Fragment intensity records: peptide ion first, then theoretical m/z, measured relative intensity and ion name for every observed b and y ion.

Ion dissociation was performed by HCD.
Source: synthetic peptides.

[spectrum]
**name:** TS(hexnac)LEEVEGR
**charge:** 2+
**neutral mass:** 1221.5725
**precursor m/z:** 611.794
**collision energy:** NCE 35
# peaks
175.119(29) y1,232.140(91) y2,361.183(28) y3,416.214(2) y7 2+,460.251(67) y4,
589.294(100) y5,718.337(82) y6,831.421(56) y7

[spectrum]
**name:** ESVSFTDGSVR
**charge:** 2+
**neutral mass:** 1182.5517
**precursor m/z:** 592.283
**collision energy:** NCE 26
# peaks
175.119(6) y1,217.082(14) b2,274.187(3) y2,316.150(6) b3,361.219(3) y3,
403.182(5) b4,418.241(14) y4,434.712(5) y8 2+,484.246(7) y9 2+,533.268(28) y5,
634.315(84) y6,781.384(57) y7,868.416(100) y8,967.484(21) y9

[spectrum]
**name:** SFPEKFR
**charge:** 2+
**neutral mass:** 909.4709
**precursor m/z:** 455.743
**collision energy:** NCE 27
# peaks
175.119(1) y1,235.108(9) b2,322.187(1) y2,338.692(100) y5 2+,412.227(4) y6 2+,
450.282(6) y3,579.325(7) y4,676.378(66) y5

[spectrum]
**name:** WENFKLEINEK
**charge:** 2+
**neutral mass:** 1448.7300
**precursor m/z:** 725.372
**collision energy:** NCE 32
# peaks
147.113(39) y1,276.155(21) y2,316.129(66) b2,390.198(55) y3,430.172(39) b3,
437.256(10) y7 2+,503.282(49) y4,510.790(8) y8 2+,567.811(52) y9 2+,577.241(13) b4,
587.798(2) b9 2+,632.325(97) y5,652.320(2) b10 2+,705.336(5) b5,745.409(100) y6,
818.420(13) b6,873.504(57) y7,947.462(15) b7,1020.572(32) y8,1060.546(12) b8,
1134.615(54) y9,1174.589(6) b9,1263.658(17) y10,1303.632(5) b10

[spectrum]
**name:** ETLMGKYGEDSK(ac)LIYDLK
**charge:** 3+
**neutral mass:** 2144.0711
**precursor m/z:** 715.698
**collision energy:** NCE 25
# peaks
147.113(9) y1,231.098(12) b2,260.197(15) y2,344.182(10) b3,375.224(7) y3,
382.731(2) y6 2+,467.784(8) y7 2+,475.222(2) b4,511.300(6) y8 2+,538.287(32) y4,
651.371(44) y5,660.339(3) b6,691.319(2) b12 2+,743.377(2) y12 2+,747.861(3) b13 2+,
764.455(44) y6,807.425(10) y13 2+,835.935(100) y14 2+,901.456(75) y15 2+,934.561(11) y7,
957.998(51) y16 2+,1008.522(3) y17 2+,1021.593(9) y8,1322.684(2) y11

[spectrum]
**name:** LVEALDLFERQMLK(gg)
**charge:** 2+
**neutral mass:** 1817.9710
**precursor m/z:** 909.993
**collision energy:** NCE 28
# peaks
213.160(37) b2,261.156(100) y1,342.202(25) b3,374.240(61) y2,413.239(37) b4,
505.280(11) y3,526.324(15) b5,641.350(19) b6,657.856(12) b11 2+,739.395(13) y11 2+,
754.435(10) b7,789.440(36) y5,803.917(23) y12 2+,918.483(44) y6,1065.551(61) y7,
1178.635(31) y8,1186.647(15) b10,1293.662(66) y9,1314.705(16) b11,1406.746(29) y10,
1445.746(50) b12,1477.783(18) y11,1558.830(61) b13,1606.826(13) y12

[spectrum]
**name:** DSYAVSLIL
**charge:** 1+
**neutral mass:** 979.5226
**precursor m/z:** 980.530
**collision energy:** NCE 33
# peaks
203.066(6) b2,245.186(7) y2,366.130(74) b3,437.167(100) b4,536.235(21) b5,
623.267(12) b6,736.351(2) b7

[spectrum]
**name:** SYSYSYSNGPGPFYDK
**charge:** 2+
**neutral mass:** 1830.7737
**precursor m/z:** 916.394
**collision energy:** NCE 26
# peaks
147.113(12) y1,251.103(58) b2,262.140(32) y2,338.135(58) b3,425.203(32) y3,
501.198(8) b4,572.271(2) y4,588.230(12) b5,622.783(5) y11 2+,666.299(7) y12 2+,
669.324(22) y5,726.346(8) y6,747.830(13) y13 2+,751.293(5) b6,791.346(12) y14 2+,
823.398(47) y7,838.325(3) b7,880.420(64) y8,952.368(1) b8,994.463(40) y9,
1009.390(6) b9,1081.495(100) y10,1163.464(2) b11,1244.558(64) y11,1331.590(100) y12,
1407.585(5) b13,1494.654(28) y13,1570.649(2) b14,1581.686(28) y14,1685.675(2) b15

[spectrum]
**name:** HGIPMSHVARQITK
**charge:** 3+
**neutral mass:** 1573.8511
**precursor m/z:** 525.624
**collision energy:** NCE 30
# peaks
147.113(28) y1,195.088(39) b2,248.160(17) y2,308.172(44) b3,361.245(2) y3,
380.682(29) b7 2+,405.224(2) b4,430.216(7) b8 2+,476.788(7) y8 2+,536.265(3) b5,
543.785(6) b10 2+,585.824(5) y10 2+,607.814(18) b11 2+,623.297(15) b6,634.351(100) y11 2+,
664.356(15) b12 2+,690.893(18) y12 2+,714.880(12) b13 2+,716.441(32) y6,719.403(56) y13 2+,
760.356(5) b7,815.510(20) y7,1039.601(3) y9

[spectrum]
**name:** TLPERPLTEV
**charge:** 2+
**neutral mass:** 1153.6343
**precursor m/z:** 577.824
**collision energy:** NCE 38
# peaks
118.086(10) y1,215.139(9) b2,312.192(2) b3,347.698(6) b6 2+,348.177(2) y3,
441.234(2) b4,470.759(4) y8 2+,558.313(6) y5,597.336(3) b5,694.388(12) b6,
714.414(9) y6,843.457(10) y7,940.510(100) y8